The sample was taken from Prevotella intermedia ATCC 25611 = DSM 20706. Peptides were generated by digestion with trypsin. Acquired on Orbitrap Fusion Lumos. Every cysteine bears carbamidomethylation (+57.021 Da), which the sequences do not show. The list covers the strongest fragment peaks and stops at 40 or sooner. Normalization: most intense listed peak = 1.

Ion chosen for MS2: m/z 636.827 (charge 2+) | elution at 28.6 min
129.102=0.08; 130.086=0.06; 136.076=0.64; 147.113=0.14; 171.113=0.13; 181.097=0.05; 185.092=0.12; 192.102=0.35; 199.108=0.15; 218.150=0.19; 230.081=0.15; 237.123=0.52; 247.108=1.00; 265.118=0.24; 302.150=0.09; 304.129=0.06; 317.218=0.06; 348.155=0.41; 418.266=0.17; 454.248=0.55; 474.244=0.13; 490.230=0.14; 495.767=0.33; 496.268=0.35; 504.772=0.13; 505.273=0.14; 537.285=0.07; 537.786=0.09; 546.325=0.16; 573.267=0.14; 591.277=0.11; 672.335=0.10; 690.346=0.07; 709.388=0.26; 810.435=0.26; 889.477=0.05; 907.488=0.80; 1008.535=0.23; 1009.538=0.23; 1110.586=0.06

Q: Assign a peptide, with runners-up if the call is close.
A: YTTPTYQTVAK
Conf.: 99%
Close rivals: -

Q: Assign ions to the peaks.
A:
247.108: b2-H2O+
907.488: y8+
136.076: imm(Y)
454.248: y8++
237.123: a2+
348.155: b3-H2O+
496.268: y9-H2O++ 13C
495.767: y9-H2O++
810.435: y7+
709.388: y6+
265.118: b2+
1009.538: y9+ 13C
1008.535: y9+
218.150: y2+
418.266: y4+
546.325: y5+
199.108: internal TP
505.273: y9++ 13C
147.113: y1+
490.230: internal PTYQ
171.113: internal VA
504.772: y9++
591.277: internal PTYQT
129.102: y1-H2O+
690.346: internal PTYQTV
130.086: y1-NH3+
317.218: y3+
181.097: internal TP-H2O
889.477: y8-H2O+

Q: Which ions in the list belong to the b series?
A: b2.

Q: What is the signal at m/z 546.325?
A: m/z 546.325 is due to y5+, that is, the last 5 residues (QTVAK), charge 1+.

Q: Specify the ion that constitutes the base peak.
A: Assignment for m/z 247.108: b2-H2O+, i.e. the first 2 residues (YT), charge 1+ after loss of water.

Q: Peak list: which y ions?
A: y1, y2, y3, y4, y5, y6, y7, y8 and y9.